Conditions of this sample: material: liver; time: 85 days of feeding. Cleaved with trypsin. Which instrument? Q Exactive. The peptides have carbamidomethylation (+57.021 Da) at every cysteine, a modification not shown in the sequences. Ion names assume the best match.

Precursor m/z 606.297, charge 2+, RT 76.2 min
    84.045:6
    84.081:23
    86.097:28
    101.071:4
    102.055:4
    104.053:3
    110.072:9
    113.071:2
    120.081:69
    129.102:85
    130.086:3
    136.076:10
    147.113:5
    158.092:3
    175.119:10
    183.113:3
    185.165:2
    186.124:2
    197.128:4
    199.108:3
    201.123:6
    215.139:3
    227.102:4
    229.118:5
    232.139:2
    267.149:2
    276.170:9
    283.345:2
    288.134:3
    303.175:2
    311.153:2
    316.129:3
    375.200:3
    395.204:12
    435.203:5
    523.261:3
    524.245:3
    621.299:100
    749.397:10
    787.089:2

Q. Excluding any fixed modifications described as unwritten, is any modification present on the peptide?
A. Yes, it bears cyclisation to pyroglutamate on the N-terminus.

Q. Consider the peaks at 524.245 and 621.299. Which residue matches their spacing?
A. Observed difference: 97.054. Matching residue: proline (P). Residue mass: 97.053.

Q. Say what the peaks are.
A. 84.045 [a1+], 84.081 [imm K-NH3], 101.071 [imm Q], 102.055 [imm E], 120.081 [imm F], 136.076 [imm Y], 158.092 [y1-NH3+], 175.119 [y1+], 199.108 [int. PE-CO], 227.102 [int. PE], 232.139 [y2+], 276.170 [int. FK], 288.134 [a3+], 311.153 [y5++], 316.129 [b3+], 375.200 [y6++], 395.204 [y3+], 524.245 [y4+], 621.299 [y5+], 749.397 [y6+]

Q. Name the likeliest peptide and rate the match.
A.
#1 [-17.0265]-QGFFKPEYGR | 0.99

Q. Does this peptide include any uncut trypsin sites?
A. None were missed.

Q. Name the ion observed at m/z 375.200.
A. m/z 375.200 is due to y6++, that is, the last 6 residues (KPEYGR), charge 2+.

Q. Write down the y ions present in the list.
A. y1, y2, y3, y4, y5 and y6.